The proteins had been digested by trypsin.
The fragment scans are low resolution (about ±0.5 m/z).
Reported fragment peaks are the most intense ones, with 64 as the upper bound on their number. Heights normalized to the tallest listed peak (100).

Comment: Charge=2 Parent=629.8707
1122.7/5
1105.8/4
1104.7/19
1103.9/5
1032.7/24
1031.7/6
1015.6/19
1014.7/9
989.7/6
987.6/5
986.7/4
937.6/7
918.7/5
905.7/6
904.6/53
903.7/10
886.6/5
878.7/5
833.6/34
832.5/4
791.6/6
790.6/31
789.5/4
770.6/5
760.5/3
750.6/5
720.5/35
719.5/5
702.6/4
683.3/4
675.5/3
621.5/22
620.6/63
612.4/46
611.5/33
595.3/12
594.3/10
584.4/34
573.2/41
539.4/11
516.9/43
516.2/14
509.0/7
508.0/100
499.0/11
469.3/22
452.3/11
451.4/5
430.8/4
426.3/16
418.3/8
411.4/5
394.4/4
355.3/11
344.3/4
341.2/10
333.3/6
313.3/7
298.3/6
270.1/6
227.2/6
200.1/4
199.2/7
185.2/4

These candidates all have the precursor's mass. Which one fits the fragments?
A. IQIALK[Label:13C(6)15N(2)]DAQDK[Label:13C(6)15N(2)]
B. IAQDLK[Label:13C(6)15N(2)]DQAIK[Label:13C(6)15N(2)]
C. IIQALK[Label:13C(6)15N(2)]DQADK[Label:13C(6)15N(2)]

Choice C, IIQALK[Label:13C(6)15N(2)]DQADK[Label:13C(6)15N(2)]. b and y ions that find a matching peak: 17 for A, 4 for B and 20 for C.

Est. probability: 99%
Fragment ions:
ion	m/z
y2	270.1
y3	341.2
y4	469.3
y5	584.4
y6	720.5
y7	833.6
y8	904.6
y9	1032.7
y9++	516.9
y10++	573.2
b2	227.2
b3	355.3
b4	426.3
b5	539.4
b6	675.5
b7	790.6
b8	918.7
b9	989.7
b10	1104.7
y4-NH3	452.3
y8-H2O	886.6
y9-H2O	1014.7
y9-NH3	1015.6
y9-H2O++	508.0
p-H2O++	620.6
b7 isotope	791.6
y8 isotope	905.7
b10 isotope	1105.8